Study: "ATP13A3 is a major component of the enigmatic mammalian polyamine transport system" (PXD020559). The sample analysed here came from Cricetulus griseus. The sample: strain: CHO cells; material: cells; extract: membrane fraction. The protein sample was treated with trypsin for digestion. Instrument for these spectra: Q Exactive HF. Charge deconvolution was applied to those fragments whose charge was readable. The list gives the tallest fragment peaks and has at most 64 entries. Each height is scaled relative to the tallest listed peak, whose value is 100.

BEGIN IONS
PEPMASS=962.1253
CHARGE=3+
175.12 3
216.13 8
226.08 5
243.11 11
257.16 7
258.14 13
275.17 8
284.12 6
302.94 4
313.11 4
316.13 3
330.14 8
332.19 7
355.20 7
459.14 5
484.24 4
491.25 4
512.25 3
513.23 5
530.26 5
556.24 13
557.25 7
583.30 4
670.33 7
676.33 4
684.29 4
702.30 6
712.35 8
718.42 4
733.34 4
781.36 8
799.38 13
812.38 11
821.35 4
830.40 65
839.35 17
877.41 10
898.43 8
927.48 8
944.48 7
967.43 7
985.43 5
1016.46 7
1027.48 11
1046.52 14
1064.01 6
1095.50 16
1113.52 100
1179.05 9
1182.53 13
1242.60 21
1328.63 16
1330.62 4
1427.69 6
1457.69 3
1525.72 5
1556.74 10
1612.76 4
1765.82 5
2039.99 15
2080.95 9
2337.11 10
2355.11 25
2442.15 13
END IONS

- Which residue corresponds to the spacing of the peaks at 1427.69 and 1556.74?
  The observed gap, 129.05, agrees with the residue mass of glutamate (E), 129.04.

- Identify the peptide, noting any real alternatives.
  LSNQSPMSPEKEVESKPGEPGGQTDQK
Conf.: high

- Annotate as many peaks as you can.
  - internal SK, 216.13
- internal NQ, 243.11
- y2-H2O, 257.16
- y2-NH3, 258.14
- y2, 275.17
- internal PGE, 284.12
- internal SPM, 316.13
- internal SNQ, 330.14
- internal PEK, 355.20
- internal PEKE, 484.24
- y4, 491.25
- b5-H2O, 512.25
- b5-NH3, 513.23
- b5, 530.26
- internal PGGQTD, 556.24
- internal PEKEV, 583.30
- internal PMSPEK, 670.33
- y6, 676.33
- internal PEKEVE, 712.35
- y7, 733.34
- y8-H2O, 812.38
- y8, 830.40
- y10, 1016.46
- y20++, 1064.01
- y11-H2O, 1095.50
- y11, 1113.52
- b12, 1328.63
- b13, 1427.69
- y14, 1457.69
- b14, 1556.74
- y19, 2039.99
- y22-H2O, 2337.11
- y22, 2355.11
- y23, 2442.15

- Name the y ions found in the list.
  y2, y4, y6, y7, y8, y10, y11, y14, y19, y20, y22 and y23.

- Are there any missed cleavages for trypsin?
  Count: 1. Location: after K11.